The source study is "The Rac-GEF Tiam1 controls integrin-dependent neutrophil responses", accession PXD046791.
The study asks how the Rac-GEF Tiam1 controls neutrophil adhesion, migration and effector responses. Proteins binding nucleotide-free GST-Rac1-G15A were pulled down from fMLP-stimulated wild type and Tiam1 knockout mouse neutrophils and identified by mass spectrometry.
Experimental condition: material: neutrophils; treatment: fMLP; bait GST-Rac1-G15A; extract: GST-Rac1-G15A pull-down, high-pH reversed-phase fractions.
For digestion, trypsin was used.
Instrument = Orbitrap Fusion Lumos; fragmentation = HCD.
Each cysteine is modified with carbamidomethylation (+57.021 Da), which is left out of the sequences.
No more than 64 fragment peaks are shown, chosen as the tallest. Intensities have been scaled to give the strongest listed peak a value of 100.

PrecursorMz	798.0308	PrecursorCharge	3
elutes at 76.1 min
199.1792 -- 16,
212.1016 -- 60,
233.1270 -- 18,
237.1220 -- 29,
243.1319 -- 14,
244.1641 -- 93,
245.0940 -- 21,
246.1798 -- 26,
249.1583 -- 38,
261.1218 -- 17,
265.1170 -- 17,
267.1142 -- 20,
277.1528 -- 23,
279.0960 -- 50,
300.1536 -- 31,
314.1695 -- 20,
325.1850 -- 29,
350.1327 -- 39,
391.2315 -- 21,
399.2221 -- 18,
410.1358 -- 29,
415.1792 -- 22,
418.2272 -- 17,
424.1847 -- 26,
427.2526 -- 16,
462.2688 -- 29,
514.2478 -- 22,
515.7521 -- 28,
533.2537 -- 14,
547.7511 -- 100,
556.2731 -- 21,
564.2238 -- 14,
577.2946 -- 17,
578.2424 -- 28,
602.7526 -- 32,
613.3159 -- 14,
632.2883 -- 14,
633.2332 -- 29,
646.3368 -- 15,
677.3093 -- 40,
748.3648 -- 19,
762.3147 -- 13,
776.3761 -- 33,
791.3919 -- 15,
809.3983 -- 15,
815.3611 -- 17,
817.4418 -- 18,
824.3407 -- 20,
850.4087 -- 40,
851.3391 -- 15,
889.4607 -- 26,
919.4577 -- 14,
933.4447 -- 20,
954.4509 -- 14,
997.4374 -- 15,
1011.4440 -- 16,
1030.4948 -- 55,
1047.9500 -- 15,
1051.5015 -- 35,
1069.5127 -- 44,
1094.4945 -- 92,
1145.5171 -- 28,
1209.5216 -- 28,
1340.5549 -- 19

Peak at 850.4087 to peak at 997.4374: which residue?
It works out to 147.0287, which fits methionine (M) with oxidation (residue mass 147.0354).

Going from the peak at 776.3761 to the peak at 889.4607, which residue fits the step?
gap=113.0846; residue=leucine or isoleucine (L/I); residue mass=113.0841

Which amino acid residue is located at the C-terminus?
The residue is lysine (K).

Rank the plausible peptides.
  YDALDVVLYMDPM(ox)CLDAFPK 0.98

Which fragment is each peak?
244.1641 y2, 279.0960 b2, 300.1536 DAL internal, 314.1695 DVV internal, 350.1327 b3, 391.2315 y3, 399.2221 ALDV internal, 410.1358 YMD internal, 415.1792 DALD internal, 427.2526 LDVV internal, 462.2688 y4, 515.7521 y9-CH4SO 2+, 547.7511 y9 2+, 577.2946 y5, 578.2424 b5, 633.2332 PM(ox)CLD internal, 677.3093 b6, 776.3761 b7, 850.4087 y7, 889.4607 b8, 933.4447 y8-CH4SO, 997.4374 y8, 1030.4948 y9-CH4SO, 1094.4945 y9, 1145.5171 y10-CH4SO, 1209.5216 y10, 1340.5549 y11

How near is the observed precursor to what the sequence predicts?
The error is -5.5 ppm relative to the theoretical m/z of 798.0352.

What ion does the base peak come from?
m/z 547.7511 is due to y9 2+, that is, the last 9 residues (PMCLDAFPK), charge 2+.